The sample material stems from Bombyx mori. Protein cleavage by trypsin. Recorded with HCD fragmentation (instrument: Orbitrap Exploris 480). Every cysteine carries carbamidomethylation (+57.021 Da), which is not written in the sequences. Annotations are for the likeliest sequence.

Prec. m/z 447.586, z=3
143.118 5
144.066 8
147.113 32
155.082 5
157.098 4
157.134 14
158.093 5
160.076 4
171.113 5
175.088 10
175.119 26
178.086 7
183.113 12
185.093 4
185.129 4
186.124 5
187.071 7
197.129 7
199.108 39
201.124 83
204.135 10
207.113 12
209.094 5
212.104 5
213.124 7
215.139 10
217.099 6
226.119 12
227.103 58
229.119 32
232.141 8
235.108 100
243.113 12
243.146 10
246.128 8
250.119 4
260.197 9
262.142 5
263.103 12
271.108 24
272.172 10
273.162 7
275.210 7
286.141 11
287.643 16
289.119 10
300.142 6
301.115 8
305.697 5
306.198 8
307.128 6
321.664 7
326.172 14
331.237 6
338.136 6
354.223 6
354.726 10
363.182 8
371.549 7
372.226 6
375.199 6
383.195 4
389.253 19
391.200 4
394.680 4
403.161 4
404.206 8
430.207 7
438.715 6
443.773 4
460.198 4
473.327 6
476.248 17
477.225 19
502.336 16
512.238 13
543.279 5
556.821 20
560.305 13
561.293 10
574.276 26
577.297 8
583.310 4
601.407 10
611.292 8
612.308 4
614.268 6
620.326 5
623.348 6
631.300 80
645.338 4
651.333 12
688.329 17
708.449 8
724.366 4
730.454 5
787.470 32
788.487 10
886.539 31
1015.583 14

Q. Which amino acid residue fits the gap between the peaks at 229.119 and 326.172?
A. A gap of 97.053 fits proline (P), residue mass 97.053.

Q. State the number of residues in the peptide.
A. Peptide length = 12 residues.

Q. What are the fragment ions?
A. 147.113 (y1 +K); 275.210 (y2 +K); 389.253 (y3 +N); 502.336 (y4 +I); 601.407 (y5 +V); 730.454 (y6 +E); 787.470 (y7 +G); 886.539 (y8 +V); 443.773 (y8^2+); 1015.583 (y9 +E); 556.821 (y10^2+ +P); 371.549 (y10^3+); 229.119 (b2 +VE); 326.172 (b3 +P); 372.226 (y3-NH3); 201.124 (a2); 286.141 (internal-EVG); 383.195 (internal-PEVG); 512.238 (internal-PEVGE)

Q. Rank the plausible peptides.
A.
#1 VEPEVGEVINKK - 0.99